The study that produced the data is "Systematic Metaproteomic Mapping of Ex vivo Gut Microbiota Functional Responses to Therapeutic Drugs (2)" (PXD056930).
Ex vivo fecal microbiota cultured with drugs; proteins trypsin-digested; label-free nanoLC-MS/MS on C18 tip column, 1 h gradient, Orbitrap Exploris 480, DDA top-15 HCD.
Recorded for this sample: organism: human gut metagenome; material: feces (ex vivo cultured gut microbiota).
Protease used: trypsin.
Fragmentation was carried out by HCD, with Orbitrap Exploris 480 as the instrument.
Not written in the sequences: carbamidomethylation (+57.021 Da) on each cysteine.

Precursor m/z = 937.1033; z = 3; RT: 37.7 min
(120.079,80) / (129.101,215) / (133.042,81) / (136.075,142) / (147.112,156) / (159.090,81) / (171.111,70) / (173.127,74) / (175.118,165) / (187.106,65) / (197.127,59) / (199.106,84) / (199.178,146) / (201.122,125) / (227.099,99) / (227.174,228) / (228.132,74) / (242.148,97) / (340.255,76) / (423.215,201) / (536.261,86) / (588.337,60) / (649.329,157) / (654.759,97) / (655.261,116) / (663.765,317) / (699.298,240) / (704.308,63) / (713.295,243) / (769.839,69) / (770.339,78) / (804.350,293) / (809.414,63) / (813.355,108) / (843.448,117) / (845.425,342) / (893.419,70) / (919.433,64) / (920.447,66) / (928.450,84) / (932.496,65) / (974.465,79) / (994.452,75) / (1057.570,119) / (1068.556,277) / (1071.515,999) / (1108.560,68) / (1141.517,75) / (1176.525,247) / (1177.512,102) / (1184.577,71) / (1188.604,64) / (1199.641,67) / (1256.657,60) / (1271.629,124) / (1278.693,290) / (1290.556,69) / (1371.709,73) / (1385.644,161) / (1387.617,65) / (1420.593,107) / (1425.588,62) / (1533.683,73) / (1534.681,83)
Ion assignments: 175.118 (y1 +R) | 588.337 (y6) | 845.425 (y8 +PC) | 423.215 (y8++) | 974.465 (y9 +E) | 1071.515 (y10 +P) | 536.261 (y10++) | 1271.629 (y12 +SL) | 187.106 (b2 +VS) | 663.765 (b13++) | 1425.588 (b14 +V) | 713.295 (b14++) | 769.839 (b15++ +L) | 813.355 (b16++ +S) | 654.759 (b13-H2O++) | 804.350 (b16-H2O++) | 173.127 (internal-LS-CO) | 199.106 (internal-PE-CO) | 201.122 (internal-LS) | 227.099 (internal-PE) | 242.148 (internal-LAG) | 120.079 (imm(F)) | 133.042 (imm(C(cam))) | 655.261 (b13-H2O++ M+1) | 770.339 (b15++ M+1)
Best candidate: VSADGSHFEHDSGVLSLPEPCTALAGR (highly likely, 90%)
Formula: C119H185N35O42S
Precursor mass error: -9.1 ppm
Order taken from the database: V1-S2, A3-G13, P20-C21, T22-G26